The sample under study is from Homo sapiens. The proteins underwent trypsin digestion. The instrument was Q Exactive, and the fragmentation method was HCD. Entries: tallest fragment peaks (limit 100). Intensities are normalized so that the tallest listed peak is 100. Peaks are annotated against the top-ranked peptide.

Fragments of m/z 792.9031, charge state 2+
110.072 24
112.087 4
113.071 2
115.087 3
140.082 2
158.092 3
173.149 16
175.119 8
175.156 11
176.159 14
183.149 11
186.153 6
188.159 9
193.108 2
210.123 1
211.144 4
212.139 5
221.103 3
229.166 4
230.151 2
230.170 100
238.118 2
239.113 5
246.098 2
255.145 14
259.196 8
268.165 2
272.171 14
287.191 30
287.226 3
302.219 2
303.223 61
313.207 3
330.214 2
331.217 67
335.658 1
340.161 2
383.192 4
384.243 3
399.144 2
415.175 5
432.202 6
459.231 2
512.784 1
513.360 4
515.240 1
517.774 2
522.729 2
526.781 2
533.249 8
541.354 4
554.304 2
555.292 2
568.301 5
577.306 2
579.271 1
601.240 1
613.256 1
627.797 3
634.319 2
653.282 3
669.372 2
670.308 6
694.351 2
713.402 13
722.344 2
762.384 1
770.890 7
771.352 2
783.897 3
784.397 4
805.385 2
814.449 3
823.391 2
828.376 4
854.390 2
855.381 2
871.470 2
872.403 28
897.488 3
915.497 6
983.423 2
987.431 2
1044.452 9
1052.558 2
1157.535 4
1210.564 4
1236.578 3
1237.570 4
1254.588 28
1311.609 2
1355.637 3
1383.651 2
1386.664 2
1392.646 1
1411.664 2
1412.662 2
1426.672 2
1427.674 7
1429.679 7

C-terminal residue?
R, arginine.

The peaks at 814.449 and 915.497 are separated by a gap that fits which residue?
Taking the difference yields 101.048, in agreement with threonine (T), residue mass 101.048.

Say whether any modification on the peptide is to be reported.
Yes, the peptide carries a TMT 6/10/11-plex tag on the N-terminus and carbamidomethylation on C10.

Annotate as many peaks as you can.
- y1+, 175.12
- y2+, 272.17
- y3+, 432.20
- y4+, 533.25
- y5+, 670.31
- y6+, 771.35
- y7+, 872.40
- y8+, 987.43
- y9+, 1044.45
- y9++, 522.73
- y10+, 1157.54
- y10++, 579.27
- y11+, 1254.59
- y11++, 627.80
- b1+, 331.22
- b3+, 541.35
- b5+, 713.40
- b6+, 814.45
- b7+, 915.50
- b8+, 1052.56
- b8++, 526.78
- b9++, 577.31
- y1-NH3+, 158.09
- y2-NH3+, 255.15
- y3-NH3+, 415.18
- y4-H2O+, 515.24
- y5-NH3+, 653.28
- y7-H2O+, 854.39
- y7-NH3+, 855.38
- y11-H2O+, 1236.58
- y11-NH3+, 1237.57
- b7-H2O+, 897.49
- b8-H2O++, 517.77
- b9-H2O++, 568.30
- a1+, 303.22
- a3+, 513.36
- precursor-H2O++, 783.90
- internal PL-CO, 183.15
- internal PL, 211.14
- internal TH-H2O, 221.10
- internal TH, 239.11
- internal PLG, 268.17
- internal TTH, 340.16
- internal PLGD, 383.19
- internal HTC[+57.0215], 399.14
- immonium H, 110.07
- immonium R-NH3, 112.09
- cleaved tag, 230.17
- precursor-H2O++ isotope, 784.40

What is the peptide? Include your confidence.
[+229.1629]-TPLGDTTHTC[+57.0215]PR, 99%

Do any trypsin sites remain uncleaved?
No missed cleavages.

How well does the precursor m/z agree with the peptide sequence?
Error in ppm: -0.8 (calculated m/z 792.9037).

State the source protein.
Immunoglobulin heavy constant gamma 3 (IGHG3, P01860), residues 102 to 113.

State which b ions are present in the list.
b1, b3, b5, b6, b7, b8 and b9.